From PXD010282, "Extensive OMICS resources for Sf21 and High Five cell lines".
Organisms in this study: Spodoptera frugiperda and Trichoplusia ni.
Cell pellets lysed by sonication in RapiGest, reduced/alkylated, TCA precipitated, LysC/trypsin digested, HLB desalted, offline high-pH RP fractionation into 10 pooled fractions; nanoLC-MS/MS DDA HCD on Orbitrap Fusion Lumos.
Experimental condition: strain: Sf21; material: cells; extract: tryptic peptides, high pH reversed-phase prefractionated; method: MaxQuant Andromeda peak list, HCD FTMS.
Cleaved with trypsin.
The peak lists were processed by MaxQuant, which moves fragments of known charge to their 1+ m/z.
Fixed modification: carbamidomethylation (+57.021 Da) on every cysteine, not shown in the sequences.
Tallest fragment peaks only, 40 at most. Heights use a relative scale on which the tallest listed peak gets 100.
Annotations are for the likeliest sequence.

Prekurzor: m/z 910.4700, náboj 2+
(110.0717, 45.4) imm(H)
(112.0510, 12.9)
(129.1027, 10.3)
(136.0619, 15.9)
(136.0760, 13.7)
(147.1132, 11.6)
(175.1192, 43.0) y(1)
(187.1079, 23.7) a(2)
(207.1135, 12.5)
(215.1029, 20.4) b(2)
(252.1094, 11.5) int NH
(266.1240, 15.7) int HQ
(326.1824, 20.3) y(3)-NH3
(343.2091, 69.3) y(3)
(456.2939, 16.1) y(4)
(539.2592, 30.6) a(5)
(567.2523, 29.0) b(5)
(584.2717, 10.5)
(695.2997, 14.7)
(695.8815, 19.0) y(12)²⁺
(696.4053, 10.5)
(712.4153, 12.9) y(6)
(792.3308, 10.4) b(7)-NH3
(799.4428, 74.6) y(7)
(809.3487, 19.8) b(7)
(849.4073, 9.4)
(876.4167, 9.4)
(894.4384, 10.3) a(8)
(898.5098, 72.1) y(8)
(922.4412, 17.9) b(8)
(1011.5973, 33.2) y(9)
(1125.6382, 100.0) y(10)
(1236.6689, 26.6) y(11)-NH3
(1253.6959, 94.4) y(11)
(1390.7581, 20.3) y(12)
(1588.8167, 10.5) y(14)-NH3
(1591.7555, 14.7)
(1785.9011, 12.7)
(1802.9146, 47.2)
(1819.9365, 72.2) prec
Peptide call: DVTNHQNIVSQQLPAR
Match confidence: confident, 99%
Monoisotopic mass: 1818.9337 Da; Precursor mass error: -4.5 ppm; Share of listed intensity explained: 82%; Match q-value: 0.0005; Observed mass: 1818.925 Da; Residues whose order the peaks leave open: D1-V2, T3-N4, P14-A15